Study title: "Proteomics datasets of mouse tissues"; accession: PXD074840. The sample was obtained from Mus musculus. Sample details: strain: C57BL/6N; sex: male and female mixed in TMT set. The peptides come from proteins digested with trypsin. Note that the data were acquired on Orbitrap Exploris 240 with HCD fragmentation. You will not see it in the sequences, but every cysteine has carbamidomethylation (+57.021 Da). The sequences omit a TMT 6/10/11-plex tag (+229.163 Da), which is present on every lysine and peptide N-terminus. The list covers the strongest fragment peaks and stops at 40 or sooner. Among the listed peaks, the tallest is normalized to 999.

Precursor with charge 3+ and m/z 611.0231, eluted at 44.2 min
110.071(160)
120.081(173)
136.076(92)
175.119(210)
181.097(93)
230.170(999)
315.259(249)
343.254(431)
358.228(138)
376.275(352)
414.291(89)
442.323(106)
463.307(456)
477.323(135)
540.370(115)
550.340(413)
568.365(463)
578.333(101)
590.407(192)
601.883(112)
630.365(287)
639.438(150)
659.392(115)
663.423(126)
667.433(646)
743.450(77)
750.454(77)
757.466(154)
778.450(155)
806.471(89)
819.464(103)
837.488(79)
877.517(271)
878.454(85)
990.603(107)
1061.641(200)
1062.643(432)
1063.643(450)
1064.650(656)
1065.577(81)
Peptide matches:
  GAPIVPTESSISSK: 99%
Mods: only the fixed ones
Calculated mass: 1830.0504 Da
Mass error: -1.6 ppm
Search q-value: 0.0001
Species: Mus musculus
Precursor neutral mass: 1830.047 Da
Order taken from the database: G1-A2, P3-I4, P6-E8
Peak labels: 376.275 (y_1+); 463.307 (y_2+); 550.340 (y_3+); 663.423 (y_4+); 750.454 (y_5+); 837.488 (y_6+); 358.228 (b_2+); 568.365 (b_4+); 667.433 (b_5+); 540.370 (a_4+); 639.438 (a_5+); 230.170 (cleaved tag)